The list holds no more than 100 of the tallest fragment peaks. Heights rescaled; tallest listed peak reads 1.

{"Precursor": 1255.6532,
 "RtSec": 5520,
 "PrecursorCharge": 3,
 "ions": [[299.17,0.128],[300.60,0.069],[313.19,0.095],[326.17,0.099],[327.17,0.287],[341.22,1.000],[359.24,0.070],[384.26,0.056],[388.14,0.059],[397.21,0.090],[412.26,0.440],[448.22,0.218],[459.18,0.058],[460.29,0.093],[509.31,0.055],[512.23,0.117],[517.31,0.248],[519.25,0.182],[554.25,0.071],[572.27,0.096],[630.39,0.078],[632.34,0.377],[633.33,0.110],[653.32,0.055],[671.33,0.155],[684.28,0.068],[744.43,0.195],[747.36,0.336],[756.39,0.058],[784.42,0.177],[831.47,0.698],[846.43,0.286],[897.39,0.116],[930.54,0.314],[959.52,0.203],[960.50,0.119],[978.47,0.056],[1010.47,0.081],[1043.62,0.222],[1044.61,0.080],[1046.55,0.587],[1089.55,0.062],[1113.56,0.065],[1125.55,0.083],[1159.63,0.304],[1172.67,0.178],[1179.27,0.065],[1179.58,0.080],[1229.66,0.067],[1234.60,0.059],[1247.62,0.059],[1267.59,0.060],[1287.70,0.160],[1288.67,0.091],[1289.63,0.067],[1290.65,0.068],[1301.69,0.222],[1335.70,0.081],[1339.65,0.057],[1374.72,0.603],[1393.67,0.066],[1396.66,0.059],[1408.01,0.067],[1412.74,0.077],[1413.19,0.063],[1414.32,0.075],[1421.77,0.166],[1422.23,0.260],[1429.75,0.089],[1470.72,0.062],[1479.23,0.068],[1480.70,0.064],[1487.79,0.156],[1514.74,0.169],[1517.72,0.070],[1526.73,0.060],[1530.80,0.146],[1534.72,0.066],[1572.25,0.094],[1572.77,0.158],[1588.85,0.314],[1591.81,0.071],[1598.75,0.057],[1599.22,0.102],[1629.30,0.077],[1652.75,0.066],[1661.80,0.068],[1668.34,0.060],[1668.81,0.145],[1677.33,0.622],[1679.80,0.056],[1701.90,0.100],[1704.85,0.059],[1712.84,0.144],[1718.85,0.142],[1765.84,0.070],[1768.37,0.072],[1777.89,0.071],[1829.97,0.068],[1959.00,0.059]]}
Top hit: LVQAPLDADGDNVLQEKEQITISQLSLVDLAGSER, probability 99%
Modifications: none
Chemical formula: C161H270N44O59
Precursor mass error: -2.7 ppm
Intensity explained: 51%
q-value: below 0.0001
Protein match: Kinesin-like protein KIF23 (KIF23, Q02241)
Protein positions: 309-343
Precursor neutral mass: 3763.938 Da
Annotated peaks:
448.22	y4
519.25	y5
632.34	y6
747.36	y7
846.43	y8
959.52	y9
1046.55	y10
1159.63	y11
1287.70	y12
1374.72	y13
1487.79	y14
1588.85	y15
1829.97	y17
1959.00	y18
1335.70	y24²⁺
1421.77	y26²⁺
1479.23	y27²⁺
1677.33	y31²⁺
1712.84	y32²⁺
341.22	b3
412.26	b4
509.31	b5
1412.74	y26-H2O²⁺
1470.72	y27-NH3²⁺
1668.34	y31-H2O²⁺
1668.81	y31-NH3²⁺
1768.37	y33-NH3²⁺
1290.65	b13-H2O
1661.80	b16-NH3
384.26	a4
299.17	internal-VQA
326.17	internal-PLD
397.21	internal-APLD
512.23	internal-PLDAD

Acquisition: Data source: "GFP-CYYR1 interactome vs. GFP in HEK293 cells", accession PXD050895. The biological material was derived from Homo sapiens. Conditions of this sample: strain: HEK293; material: cell lysate; extract: GFP-Trap affinity pull-down. Digested with trypsin. Note that the data were acquired on Q Exactive HF-X with HCD fragmentation.